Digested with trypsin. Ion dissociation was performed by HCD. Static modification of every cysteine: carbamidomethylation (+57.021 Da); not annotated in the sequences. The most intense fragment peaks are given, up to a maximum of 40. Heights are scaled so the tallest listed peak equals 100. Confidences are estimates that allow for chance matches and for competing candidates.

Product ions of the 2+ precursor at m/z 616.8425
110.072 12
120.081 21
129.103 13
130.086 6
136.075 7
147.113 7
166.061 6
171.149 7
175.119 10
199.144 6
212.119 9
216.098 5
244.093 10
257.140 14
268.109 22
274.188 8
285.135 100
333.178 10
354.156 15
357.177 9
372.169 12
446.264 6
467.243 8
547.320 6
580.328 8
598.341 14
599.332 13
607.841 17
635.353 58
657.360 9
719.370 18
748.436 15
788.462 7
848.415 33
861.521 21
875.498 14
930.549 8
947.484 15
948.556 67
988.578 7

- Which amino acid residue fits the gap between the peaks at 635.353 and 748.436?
  Gap of 113.083 observed, consistent with residue mass 113.084 for leucine or isoleucine (L/I).

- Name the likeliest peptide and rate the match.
  FHSLIPSYIR
Chance of being right: 99%
Other contenders: -

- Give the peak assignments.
  175.119 (y1 +R), 635.353 (y5), 748.436 (y6 +I), 861.521 (y7 +L), 948.556 (y8 +S), 285.135 (b2 +FH), 372.169 (b3 +S), 598.341 (b5 +LI), 930.549 (y8-H2O), 354.156 (b3-H2O), 467.243 (b4-H2O), 580.328 (b5-H2O), 257.140 (a2), 607.841 (parent-H2O^2+), 110.072 (immonium H), 120.081 (immonium F), 136.075 (immonium Y)

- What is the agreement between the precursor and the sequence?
  The calculated m/z comes out at 616.8429, for an error of -0.7 ppm.

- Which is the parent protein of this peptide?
  Ras-related protein Rab-41 (RAB41, Q5JT25), residues 93 to 102.

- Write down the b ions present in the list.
  b2, b3 and b5.